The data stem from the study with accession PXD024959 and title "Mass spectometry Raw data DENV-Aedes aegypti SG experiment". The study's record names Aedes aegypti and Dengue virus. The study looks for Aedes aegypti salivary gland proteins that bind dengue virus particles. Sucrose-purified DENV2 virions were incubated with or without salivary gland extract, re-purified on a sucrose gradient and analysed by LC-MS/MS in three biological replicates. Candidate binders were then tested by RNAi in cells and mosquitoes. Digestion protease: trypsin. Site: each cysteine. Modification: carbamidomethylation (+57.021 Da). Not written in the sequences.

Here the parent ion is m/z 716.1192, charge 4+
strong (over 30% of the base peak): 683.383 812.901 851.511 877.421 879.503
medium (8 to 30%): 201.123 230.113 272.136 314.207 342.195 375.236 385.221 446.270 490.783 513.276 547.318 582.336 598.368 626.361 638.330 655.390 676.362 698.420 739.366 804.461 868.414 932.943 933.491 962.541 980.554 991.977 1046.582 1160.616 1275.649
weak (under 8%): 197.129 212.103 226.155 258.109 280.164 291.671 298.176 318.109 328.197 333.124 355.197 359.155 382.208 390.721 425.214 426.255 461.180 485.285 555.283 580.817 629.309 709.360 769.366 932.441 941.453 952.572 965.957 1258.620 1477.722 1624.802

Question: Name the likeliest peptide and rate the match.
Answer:
1) VREQLGPVTQEFW(ox)DNLEKETASLR	good

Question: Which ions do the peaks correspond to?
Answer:
197.129,internal-PV
201.123,internal-VT
212.103,internal-TQ-H2O
230.113,internal-TQ
258.109,internal-EQ
280.164,internal-PVT-H2O
298.176,internal-PVT
318.109,internal-W(ox)D
342.195,b6^2
355.197,internal-GPVT
359.155,internal-TQE
375.236,y3
382.208,b7-NH3^2
385.221,b3
390.721,b7^2
446.270,y4
485.285,a4
490.783,b9^2
513.276,b4
547.318,y5
580.817,y10^2
598.368,a5
626.361,b5
638.330,y11^2
655.390,a6
676.362,y6
683.383,b6
739.366,y12^2
804.461,y7
812.901,y13^2
851.511,a8
868.414,y14-H2O^2
877.421,y14^2
879.503,b8
932.441,y15-H2O^2
932.943,y15-NH3^2
933.491,y8
941.453,y15^2
962.541,b9-H2O
980.554,b9
991.977,y16^2
1046.582,y9
1160.616,y10
1258.620,y11-NH3
1275.649,y11
1477.722,y12
1624.802,y13

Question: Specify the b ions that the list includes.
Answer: b3, b4, b5, b6, b7, b8 and b9.